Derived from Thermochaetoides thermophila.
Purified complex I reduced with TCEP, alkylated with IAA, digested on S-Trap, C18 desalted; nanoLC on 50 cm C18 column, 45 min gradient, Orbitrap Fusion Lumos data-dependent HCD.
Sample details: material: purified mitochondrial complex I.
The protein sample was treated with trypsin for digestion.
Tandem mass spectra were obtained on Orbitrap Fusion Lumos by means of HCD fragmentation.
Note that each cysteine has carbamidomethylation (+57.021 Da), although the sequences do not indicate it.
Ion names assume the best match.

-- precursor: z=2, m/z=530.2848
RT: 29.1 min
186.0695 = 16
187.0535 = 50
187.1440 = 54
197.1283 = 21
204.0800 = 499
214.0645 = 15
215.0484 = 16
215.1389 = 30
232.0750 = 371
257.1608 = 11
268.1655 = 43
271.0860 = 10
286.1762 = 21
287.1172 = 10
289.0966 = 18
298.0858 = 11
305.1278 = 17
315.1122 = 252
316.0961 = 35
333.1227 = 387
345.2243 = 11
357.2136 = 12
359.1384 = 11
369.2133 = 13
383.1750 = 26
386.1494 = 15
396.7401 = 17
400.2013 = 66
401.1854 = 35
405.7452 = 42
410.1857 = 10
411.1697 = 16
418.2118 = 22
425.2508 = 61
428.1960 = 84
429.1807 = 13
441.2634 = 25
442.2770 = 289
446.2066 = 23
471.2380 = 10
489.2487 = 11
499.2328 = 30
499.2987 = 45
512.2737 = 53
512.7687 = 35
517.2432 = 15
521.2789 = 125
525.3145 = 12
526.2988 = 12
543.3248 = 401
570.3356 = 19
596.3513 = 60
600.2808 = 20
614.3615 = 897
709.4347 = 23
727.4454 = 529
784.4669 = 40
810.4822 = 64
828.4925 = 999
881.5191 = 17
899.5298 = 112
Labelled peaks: 828.4925 y8, 614.3615 y6, 727.4454 y7, 204.0800 a2, 543.3248 y5, 333.1227 b3, 232.0750 b2, 442.2770 y4, 315.1122 b3-H2O, 521.2789 prec-H2O 2+, 899.5298 y9, 428.1960 b4-H2O, 810.4822 y8-H2O, 425.2508 y4-NH3, 596.3513 y6-H2O, 187.1440 TL-CO internal, 268.1655 PAV internal, 405.7452 y8-H2O 2+, 215.1389 TL internal, 499.2328 b5-H2O, 441.2634 y9-H2O 2+, 709.4347 y7-H2O, 446.2066 b4, 418.2118 a4, 197.1283 TL-H2O internal, 286.1762 ATL internal, 600.2808 b6-H2O, 881.5191 y9-H2O, 305.1278 a3, 214.0645 b2-H2O, 517.2432 b5, 369.2133 TPAV internal, 357.2136 ATLA internal, 525.3145 y5-H2O, 526.2988 y5-NH3, 489.2487 a5, 345.2243 y3, 257.1608 y2-NH3
First choice: CATLATPAVR, 99%
PTMs: only the fixed ones; Molecular formula: C44H78N14O14S; Bonds covered: 7 of 9; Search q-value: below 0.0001; Precursor neutral mass: 1058.555 Da